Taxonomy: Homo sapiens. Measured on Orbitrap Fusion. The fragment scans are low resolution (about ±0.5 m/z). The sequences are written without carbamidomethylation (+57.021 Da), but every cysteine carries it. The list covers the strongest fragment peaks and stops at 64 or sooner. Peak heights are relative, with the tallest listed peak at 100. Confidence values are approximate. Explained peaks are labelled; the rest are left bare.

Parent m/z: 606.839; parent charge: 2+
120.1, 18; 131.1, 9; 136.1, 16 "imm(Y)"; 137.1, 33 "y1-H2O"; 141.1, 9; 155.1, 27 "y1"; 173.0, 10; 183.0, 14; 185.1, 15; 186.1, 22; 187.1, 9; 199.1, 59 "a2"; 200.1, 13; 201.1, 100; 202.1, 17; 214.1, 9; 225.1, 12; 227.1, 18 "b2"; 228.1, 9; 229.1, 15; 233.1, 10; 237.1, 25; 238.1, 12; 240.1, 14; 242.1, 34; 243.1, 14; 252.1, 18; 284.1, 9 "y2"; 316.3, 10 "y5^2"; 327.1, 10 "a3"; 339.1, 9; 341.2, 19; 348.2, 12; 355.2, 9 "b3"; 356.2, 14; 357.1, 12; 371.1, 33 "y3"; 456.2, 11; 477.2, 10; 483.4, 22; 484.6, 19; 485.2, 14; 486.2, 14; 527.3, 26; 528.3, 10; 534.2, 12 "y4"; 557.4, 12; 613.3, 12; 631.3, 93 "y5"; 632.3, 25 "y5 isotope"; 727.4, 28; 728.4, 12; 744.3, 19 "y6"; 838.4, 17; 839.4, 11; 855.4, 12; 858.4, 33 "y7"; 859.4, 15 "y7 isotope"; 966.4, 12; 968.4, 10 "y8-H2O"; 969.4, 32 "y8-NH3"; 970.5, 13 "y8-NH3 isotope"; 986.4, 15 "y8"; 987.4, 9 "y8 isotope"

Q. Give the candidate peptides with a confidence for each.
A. LLQNLPYSEK(+8.01)
Certainty: secure, 99%